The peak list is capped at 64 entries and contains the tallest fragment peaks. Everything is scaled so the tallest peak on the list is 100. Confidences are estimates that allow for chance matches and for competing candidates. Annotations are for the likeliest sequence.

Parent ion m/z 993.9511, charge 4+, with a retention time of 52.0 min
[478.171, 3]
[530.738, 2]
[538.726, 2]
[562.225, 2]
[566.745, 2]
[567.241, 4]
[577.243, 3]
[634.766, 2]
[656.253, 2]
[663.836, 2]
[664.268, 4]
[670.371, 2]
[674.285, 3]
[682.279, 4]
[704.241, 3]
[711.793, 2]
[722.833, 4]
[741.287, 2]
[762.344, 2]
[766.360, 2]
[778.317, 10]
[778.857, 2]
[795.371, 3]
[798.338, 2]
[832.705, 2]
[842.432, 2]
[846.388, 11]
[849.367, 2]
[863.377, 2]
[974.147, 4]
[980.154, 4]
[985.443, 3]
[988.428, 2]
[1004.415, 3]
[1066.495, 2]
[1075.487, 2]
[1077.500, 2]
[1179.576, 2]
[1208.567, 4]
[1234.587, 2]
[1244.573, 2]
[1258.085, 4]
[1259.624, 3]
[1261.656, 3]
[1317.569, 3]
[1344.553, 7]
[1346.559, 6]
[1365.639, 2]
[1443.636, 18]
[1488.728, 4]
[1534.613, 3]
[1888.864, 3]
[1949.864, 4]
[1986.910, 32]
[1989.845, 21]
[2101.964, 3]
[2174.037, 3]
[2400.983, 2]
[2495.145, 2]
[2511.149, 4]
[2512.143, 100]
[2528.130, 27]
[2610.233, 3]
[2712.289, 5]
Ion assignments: y13++ (778.857), y19 (2101.964), y24 (2512.143), y26 (2712.289), y35+++ (1208.567), b3 (478.171), b4 (577.243), b5 (664.268), b6 (778.317), b8 (1004.415), y24-NH3 (2495.145), b12-H2O (1344.553), b13-H2O (1443.636), b25-H2O (2528.130)
Hits:
- W[Oxidation]M[Oxidation]QVSNPEAGETVPGGQAQTGASTESGRQEWSSTHPR: possible
Precursor neutral mass: 3971.775 Da

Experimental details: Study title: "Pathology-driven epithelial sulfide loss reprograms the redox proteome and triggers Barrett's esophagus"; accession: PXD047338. The sample derives from Homo sapiens. Sample details: material: esophageal biopsy. Enzymatic digestion was performed using trypsin. Acquisition was done on timsTOF Pro 2.